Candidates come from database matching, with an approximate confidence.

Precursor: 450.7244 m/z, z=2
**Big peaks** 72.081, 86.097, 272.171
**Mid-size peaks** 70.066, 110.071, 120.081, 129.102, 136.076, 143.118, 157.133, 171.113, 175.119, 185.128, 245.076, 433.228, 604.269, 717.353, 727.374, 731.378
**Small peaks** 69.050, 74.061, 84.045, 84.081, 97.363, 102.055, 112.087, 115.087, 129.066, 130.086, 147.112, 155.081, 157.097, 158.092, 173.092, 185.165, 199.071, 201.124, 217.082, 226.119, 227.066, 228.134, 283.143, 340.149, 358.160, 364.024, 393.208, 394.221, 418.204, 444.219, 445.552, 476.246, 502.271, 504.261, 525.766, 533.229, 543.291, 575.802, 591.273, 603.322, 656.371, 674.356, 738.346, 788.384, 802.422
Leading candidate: EDLVGDPR
Reliability: 99%
Alternative assignments: n/a
PTMs: none; Molecular formula: C37H61N11O15; Monoisotopic mass: 899.4349 Da; Precursor error: -0.7 ppm; Intensity explained: 56%; Bond coverage: 5 of 7; Protein: Thioesterase domain-containing protein (Pden_2865, A1B605); Measured neutral mass: 899.434 Da
Assigned peaks: [(70.066, "imm. P"), (72.081, "imm. V"), (84.045, "imm. E-18"), (86.097, "imm. L/I"), (102.055, "a1"), (112.087, "imm. R-17"), (129.102, "int(VG-28)"), (157.097, "int(VG)"), (158.092, "y1-17"), (175.119, "y1"), (217.082, "a2"), (227.066, "b2-18"), (245.076, "b2"), (272.171, "y2"), (340.149, "b3-18"), (358.160, "b3"), (444.219, "y4"), (543.291, "y5"), (656.371, "y6")]

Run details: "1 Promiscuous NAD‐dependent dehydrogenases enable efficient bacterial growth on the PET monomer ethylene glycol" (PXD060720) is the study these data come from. The material is from Paracoccus denitrificans SD1. Recorded for this sample: material: cells. Enzymatic digestion was performed using trypsin. Fragmentation: HCD; instrument: Orbitrap Exploris 480.